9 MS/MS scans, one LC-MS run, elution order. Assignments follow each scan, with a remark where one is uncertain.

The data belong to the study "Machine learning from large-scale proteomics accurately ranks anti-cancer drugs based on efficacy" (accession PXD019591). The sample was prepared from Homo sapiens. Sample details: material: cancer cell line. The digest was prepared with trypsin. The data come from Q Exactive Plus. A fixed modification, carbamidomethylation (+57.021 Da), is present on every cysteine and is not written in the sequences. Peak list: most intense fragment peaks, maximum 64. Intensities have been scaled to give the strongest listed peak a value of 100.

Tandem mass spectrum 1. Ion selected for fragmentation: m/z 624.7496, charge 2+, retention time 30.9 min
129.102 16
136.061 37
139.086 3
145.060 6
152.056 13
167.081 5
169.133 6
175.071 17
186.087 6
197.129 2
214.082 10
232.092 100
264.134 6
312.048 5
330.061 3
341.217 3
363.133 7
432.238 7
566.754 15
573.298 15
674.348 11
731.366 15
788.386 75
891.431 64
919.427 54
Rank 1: RLSSETGGMGS[Phospho]S, 0.75 or RLSSETGGMGSS[Phospho], 0.20
Taxon: Homo sapiens
Identified fragments for the first candidate: 175.07 -> y2-H3PO4 | 232.09 -> y3-H3PO4 | 363.13 -> y4-H3PO4 | 573.30 -> b5 | 674.35 -> b6 | 731.37 -> b7 | 788.39 -> b8 | 891.43 -> a9 | 919.43 -> b9

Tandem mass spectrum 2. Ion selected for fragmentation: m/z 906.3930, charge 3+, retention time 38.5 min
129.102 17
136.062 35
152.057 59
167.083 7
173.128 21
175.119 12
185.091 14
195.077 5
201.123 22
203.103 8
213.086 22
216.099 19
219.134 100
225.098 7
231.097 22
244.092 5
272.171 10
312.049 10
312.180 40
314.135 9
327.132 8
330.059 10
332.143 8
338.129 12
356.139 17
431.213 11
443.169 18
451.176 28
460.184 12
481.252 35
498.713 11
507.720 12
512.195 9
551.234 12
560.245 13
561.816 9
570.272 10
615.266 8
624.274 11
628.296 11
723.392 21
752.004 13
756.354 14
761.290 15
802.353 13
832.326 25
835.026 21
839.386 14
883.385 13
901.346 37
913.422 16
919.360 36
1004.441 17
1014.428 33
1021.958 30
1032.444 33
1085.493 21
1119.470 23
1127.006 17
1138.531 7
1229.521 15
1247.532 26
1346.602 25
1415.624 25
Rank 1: MSHSSSGSASLSQVS[Phospho]PGKETDQTETV, 0.55 or MSHSSSGSASLSQVSPGKET[Phospho]DQTETV, 0.30
Taxon: Homo sapiens
Identified fragments for the first candidate: 201.12 -> y2-H2O | 203.10 -> int. ET-CO | 213.09 -> b4-H2O(2+) | 216.10 -> int. SQ | 219.13 -> y2 | 225.10 -> int. SH | 231.10 -> int. ET | 244.09 -> int. DQ | 314.14 -> int. TET-H2O | 332.14 -> int. TET | 338.13 -> b3-H2O | 356.14 -> b3 | 431.21 -> y4-H2O | 443.17 -> b4 | 451.18 -> b10-H2O(2+) | 460.18 -> b10(2+) | 507.72 -> b11-H2O(2+) | 512.20 -> b5-H2O | 551.23 -> b12-H2O(2+) | 560.25 -> b12(2+) | 615.27 -> b13-H2O(2+) | 624.27 -> b13(2+) | 628.30 -> int. PGKETD | 761.29 -> b8 | 832.33 -> b9 | 901.35 -> b10-H2O | 919.36 -> b10 | 1014.43 -> b11-H2O | 1021.96 -> b21-H3PO4(2+) | 1032.44 -> b11 | 1085.49 -> y21-H2O(2+) | 1119.47 -> b12 | 1229.52 -> b13-H2O | 1247.53 -> b13 | 1346.60 -> b14 | 1415.62 -> b15-H3PO4

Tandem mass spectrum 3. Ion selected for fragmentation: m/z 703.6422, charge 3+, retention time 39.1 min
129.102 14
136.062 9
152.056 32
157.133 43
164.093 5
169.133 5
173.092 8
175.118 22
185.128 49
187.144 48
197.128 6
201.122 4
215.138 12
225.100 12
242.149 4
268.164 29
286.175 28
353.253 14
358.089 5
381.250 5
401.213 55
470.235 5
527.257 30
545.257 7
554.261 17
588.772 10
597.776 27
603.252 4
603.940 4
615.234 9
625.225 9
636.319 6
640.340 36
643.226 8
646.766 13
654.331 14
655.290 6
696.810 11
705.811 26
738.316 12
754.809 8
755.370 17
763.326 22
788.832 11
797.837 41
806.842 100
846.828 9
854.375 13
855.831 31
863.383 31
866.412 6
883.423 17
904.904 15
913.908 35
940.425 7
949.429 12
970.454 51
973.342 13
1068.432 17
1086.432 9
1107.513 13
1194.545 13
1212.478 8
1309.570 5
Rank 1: LATLSDTDSHSQDLGS[Phospho]PER, 0.99
Theoretical neutral mass: 2107.9059 Da; Intensity explained: 74%; Taxon: Homo sapiens
Identified fragments: 157.13 -> a2 | 173.09 -> int. AT | 175.12 -> y1 | 185.13 -> b2 | 187.14 -> int. TL-CO | 197.13 -> int. TL-H2O | 201.12 -> int. LS | 215.14 -> int. TL | 268.16 -> b3-H2O | 286.18 -> b3 | 381.25 -> b4-H2O | 401.21 -> y3 | 470.24 -> y4-H3PO4 | 527.26 -> y5-H3PO4 | 554.26 -> y10-H3PO4(2+) | 597.78 -> y11-H3PO4(2+) | 603.25 -> y10(2+) | 640.34 -> y6-H3PO4 | 646.77 -> y11(2+) | 655.29 -> y12-H3PO4(2+) | 705.81 -> y13-H3PO4(2+) | 738.32 -> y6 | 754.81 -> y13(2+) | 755.37 -> y7-H3PO4 | 763.33 -> y14-H3PO4(2+) | 806.84 -> y15-H3PO4(2+) | 846.83 -> y15-H2O(2+) | 855.83 -> y15(2+) | 863.38 -> y16-H3PO4(2+) | 883.42 -> y8-H3PO4 | 913.91 -> y17-H3PO4(2+) | 949.43 -> y18-H3PO4(2+) | 970.45 -> y9-H3PO4 | 1068.43 -> y9 | 1107.51 -> y10-H3PO4 | 1194.55 -> y11-H3PO4 | 1309.57 -> y12-H3PO4

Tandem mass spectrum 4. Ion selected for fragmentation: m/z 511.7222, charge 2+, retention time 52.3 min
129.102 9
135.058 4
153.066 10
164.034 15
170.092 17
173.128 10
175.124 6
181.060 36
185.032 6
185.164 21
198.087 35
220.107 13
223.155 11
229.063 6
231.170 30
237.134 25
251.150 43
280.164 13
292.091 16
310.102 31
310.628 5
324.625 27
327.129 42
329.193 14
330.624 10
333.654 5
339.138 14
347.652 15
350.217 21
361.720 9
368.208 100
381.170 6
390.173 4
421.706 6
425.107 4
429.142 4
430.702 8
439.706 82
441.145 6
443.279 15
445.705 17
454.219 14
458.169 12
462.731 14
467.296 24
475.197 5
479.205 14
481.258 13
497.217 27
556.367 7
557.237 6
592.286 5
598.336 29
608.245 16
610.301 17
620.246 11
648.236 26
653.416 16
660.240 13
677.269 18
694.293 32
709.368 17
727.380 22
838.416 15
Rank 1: S[Phospho]QEMVHLV, 0.99
Theoretical neutral mass: 1021.4304 Da; Intensity explained: 31%; Taxon: Homo sapiens
Identified fragments: 198.09 -> b2-H3PO4 | 231.17 -> y2 | 327.13 -> b3-H3PO4 | 347.65 -> b6-H3PO4(2+) | 350.22 -> y3-H2O | 425.11 -> b3 | 458.17 -> b4-H3PO4 | 462.73 -> precursor-H3PO4(2+) | 467.30 -> y4 | 481.26 -> int. MVHL | 497.22 -> int. EMVH | 557.24 -> b5-H3PO4 | 598.34 -> y5 | 694.29 -> b6-H3PO4 | 709.37 -> y6-H2O | 727.38 -> y6 | 838.42 -> y7-NH3

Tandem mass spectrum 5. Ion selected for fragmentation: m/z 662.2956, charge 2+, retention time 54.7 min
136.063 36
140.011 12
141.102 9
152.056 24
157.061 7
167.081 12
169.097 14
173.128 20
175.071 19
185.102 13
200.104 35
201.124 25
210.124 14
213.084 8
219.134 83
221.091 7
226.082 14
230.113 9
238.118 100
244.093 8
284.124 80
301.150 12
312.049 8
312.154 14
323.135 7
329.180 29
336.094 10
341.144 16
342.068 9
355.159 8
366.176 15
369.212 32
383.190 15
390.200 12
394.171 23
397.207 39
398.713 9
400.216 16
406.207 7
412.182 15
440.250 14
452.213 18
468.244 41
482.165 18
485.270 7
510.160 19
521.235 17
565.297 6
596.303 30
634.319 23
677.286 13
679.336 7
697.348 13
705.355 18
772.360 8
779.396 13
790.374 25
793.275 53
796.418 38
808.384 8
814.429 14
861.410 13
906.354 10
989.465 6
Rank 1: SSS[Phospho]PAPADIAQTV, 0.90
Theoretical neutral mass: 1322.5755 Da; Intensity explained: 49%; Taxon: Homo sapiens
Identified fragments: 157.06 -> b2-H2O | 175.07 -> b2 | 201.12 -> y2-H2O | 219.13 -> y2 | 244.09 -> b3-H3PO4 | 284.12 -> int. PAD | 301.15 -> int. AQT | 329.18 -> y3-H2O | 336.09 -> int. S[Phospho]PA | 341.14 -> b4-H3PO4 | 342.07 -> b3 | 355.16 -> int. APAD | 397.21 -> int. PADI | 400.22 -> y4-H2O | 412.18 -> b5-H3PO4 | 452.21 -> int. PAPAD | 468.24 -> int. PADIA | 482.17 -> a5 | 510.16 -> b5 | 565.30 -> int. PAPADI | 596.30 -> int. PADIAQ | 793.28 -> b8 | 796.42 -> y8-H2O | 808.38 -> b9-H3PO4 | 814.43 -> y8 | 906.35 -> b9

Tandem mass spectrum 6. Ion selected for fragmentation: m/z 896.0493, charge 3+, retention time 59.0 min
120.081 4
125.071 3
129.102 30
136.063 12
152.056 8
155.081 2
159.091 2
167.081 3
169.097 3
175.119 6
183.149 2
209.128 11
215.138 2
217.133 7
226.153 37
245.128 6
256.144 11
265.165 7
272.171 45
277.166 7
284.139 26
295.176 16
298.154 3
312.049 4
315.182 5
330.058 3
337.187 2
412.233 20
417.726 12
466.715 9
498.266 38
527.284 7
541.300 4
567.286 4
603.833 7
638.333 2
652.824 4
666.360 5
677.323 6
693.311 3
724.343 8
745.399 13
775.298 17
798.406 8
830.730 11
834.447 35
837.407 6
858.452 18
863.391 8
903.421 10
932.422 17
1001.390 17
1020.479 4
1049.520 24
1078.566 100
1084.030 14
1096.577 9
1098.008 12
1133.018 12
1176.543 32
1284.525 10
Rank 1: KPS[Phospho]PSES[Phospho]PEPWKPFPAVS[Phospho]PEPR, 0.75 or KPS[Phospho]PS[Phospho]ESPEPWKPFPAVS[Phospho]PEPR, 0.15 or KPSPS[Phospho]ES[Phospho]PEPWKPFPAVS[Phospho]PEPR, 0.05
Taxon: Homo sapiens
Identified fragments for the first candidate: 120.08 -> F immonium | 159.09 -> W immonium | 169.10 -> int. PA | 175.12 -> y1 | 209.13 -> b2-NH3 | 217.13 -> int. PF-CO | 226.15 -> b2 | 245.13 -> int. PF | 256.14 -> int. PW-CO | 272.17 -> y2 | 284.14 -> int. PW | 295.18 -> b3-H3PO4 | 315.18 -> int. WK | 412.23 -> int. PWK | 417.73 -> y8-H3PO4(2+) | 466.72 -> y8(2+) | 498.27 -> y4 | 567.29 -> y5-H3PO4 | 603.83 -> y11-H3PO4(2+) | 638.33 -> int. PEPWK | 652.82 -> y11(2+) | 666.36 -> y6-H3PO4 | 745.40 -> y13-H3PO4(2+) | 775.30 -> b7-H3PO4 | 834.45 -> y8-H3PO4 | 858.45 -> y15-H3PO4(2+) | 863.39 -> precursor-H3PO4(3+) | 932.42 -> y8 | 1001.39 -> b9-H3PO4 | 1078.57 -> y10-H3PO4 | 1176.54 -> y10 | 1284.53 -> b11-H3PO4

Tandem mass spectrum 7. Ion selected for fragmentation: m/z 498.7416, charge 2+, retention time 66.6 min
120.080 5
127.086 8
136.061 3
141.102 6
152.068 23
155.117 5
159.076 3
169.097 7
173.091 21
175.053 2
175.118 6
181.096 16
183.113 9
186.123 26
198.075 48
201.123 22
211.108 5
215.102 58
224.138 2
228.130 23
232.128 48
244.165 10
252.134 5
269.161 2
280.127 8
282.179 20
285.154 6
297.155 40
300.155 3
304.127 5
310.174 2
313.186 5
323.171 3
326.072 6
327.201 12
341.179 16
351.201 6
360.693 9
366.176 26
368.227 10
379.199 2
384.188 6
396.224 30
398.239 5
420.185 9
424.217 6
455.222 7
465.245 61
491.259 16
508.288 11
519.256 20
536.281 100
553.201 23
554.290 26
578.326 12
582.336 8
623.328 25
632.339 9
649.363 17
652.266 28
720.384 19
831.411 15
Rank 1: ASS[Phospho]LNVLNV, 0.85 or AS[Phospho]SLNVLNV, 0.10
Theoretical neutral mass: 995.4689 Da; Intensity explained: 23%
Identified fragments for the first candidate: 159.08 -> b2 | 215.10 -> y2-NH3 | 232.13 -> y2 | 326.07 -> b3 | 327.20 -> y3-H2O | 341.18 -> b4-H3PO4 | 455.22 -> b5-H3PO4 | 553.20 -> b5 | 554.29 -> b6-H3PO4 | 652.27 -> b6

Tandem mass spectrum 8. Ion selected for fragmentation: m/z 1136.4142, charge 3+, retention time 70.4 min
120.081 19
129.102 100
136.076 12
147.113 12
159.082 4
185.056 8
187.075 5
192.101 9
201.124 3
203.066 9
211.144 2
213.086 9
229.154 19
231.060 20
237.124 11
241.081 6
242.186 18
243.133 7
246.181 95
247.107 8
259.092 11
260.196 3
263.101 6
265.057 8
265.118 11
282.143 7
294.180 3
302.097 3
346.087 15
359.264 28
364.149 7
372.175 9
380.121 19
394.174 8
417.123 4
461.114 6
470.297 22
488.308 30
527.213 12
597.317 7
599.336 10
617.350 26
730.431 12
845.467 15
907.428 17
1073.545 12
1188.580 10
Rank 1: YTFDFS[Phospho]EEEDDDADDDDDDNNDLEELKV, 0.90
Theoretical neutral mass: 3406.2206 Da; Intensity explained: 69%; Taxon: Homo sapiens
Identified fragments: 120.08 -> F immonium | 136.08 -> Y immonium | 203.07 -> int. DD-CO | 229.15 -> y2-NH3 | 231.06 -> int. DD | 237.12 -> a2 | 241.08 -> int. EE-H2O | 242.19 -> int. LK | 243.13 -> int. LE | 246.18 -> y2 | 247.11 -> b2-H2O | 259.09 -> int. EE | 263.10 -> int. FD | 265.12 -> b2 | 302.10 -> int. DDA | 346.09 -> int. DDD | 359.26 -> y3 | 364.15 -> int. TFD | 372.18 -> int. LEE | 394.17 -> b3-H2O | 417.12 -> int. DDDA | 461.11 -> int. DDDD | 470.30 -> y4-H2O | 488.31 -> y4 | 527.21 -> b4 | 599.34 -> y5-H2O | 617.35 -> y5 | 730.43 -> y6 | 845.47 -> y7 | 1073.55 -> y9 | 1188.58 -> y10

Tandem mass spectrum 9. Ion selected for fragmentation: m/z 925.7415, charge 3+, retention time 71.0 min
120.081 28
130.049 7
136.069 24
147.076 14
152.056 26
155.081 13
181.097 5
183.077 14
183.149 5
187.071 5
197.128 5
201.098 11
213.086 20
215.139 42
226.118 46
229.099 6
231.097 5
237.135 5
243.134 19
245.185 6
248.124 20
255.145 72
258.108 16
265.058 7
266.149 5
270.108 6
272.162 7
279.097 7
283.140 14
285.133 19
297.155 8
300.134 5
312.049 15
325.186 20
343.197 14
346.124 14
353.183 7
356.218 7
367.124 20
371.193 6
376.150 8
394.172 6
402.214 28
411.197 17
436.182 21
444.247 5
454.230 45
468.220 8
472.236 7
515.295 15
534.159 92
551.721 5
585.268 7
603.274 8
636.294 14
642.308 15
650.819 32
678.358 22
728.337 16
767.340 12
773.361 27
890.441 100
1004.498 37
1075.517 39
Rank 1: EAGLTPS[Phospho]PGDPMAGGGPQANPDYLFHV, 0.80 or EAGLT[Phospho]PSPGDPMAGGGPQANPDYLFHV, 0.10
Taxon: Homo sapiens
Identified fragments for the first candidate: 120.08 -> F immonium | 155.08 -> int. PG | 183.08 -> b2-H2O | 197.13 -> int. LT-H2O | 213.09 -> int. DP | 215.14 -> int. LT | 226.12 -> int. PQ | 229.10 -> int. PM | 237.14 -> y2-H2O | 255.15 -> y2 | 258.11 -> b3 | 265.06 -> int. PS[Phospho] | 270.11 -> int. PGD | 272.16 -> int. GLT | 279.10 -> int. DY | 283.14 -> int. GPQ | 285.13 -> int. FH | 297.16 -> int. PQA | 300.13 -> int. PMA | 343.20 -> a4 | 353.18 -> b4-H2O | 371.19 -> b4 | 376.15 -> int. PDY | 402.21 -> y3 | 411.20 -> int. PQAN | 444.25 -> a5 | 454.23 -> b5-H2O | 472.24 -> b5 | 515.30 -> y4 | 534.16 -> int. PS[Phospho]PGD | 642.31 -> y11-NH3(2+) | 650.82 -> y11(2+) | 678.36 -> y5 | 773.36 -> int. PDYLFH | 890.44 -> y7 | 1004.50 -> y8 | 1075.52 -> y9